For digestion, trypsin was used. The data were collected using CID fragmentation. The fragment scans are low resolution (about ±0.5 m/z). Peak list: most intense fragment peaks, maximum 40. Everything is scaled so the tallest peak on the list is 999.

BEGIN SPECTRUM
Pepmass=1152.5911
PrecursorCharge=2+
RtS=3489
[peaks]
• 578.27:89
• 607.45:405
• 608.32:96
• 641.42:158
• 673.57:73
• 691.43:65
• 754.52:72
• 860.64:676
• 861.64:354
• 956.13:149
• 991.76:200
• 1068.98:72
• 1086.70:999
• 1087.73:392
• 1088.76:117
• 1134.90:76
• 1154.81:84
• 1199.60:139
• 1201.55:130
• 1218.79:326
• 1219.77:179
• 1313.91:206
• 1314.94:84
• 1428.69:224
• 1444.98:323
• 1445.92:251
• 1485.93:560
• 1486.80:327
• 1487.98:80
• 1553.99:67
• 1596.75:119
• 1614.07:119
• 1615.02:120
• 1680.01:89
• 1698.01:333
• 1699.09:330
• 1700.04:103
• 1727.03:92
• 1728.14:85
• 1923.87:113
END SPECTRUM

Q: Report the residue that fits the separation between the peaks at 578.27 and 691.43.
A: Gap: 113.16 | Match: leucine or isoleucine (L/I) | Residue mass: 113.08

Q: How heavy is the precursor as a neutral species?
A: 2303.168 Da, calculated as (m/z − 1.00728) × 2.

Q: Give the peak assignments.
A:
607.45 → y5
860.64 → y8
1086.70 → y10
1199.60 → y11
1313.91 → y12
1428.69 → y13
1485.93 → y14
1614.07 → y15
1727.03 → y16
956.13 → y18^2+
578.27 → b5
691.43 → b6
991.76 → b9
1218.79 → b11
1444.98 → b13
1698.01 → b16
1923.87 → b18
673.57 → b6-H2O
1680.01 → b16-H2O
608.32 → y5 isotope
861.64 → y8 isotope
1087.73 → y10 isotope
1219.77 → b11 isotope
1314.94 → y12 isotope
1445.92 → b13 isotope
1486.80 → y14 isotope
1615.02 → y15 isotope
1699.09 → b16 isotope
1728.14 → y16 isotope

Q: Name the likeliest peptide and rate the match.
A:
* TYEAIIKGDNIPEPGVPESFK (very strong)

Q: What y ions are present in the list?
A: y5, y8, y10, y11, y12, y13, y14, y15, y16 and y18.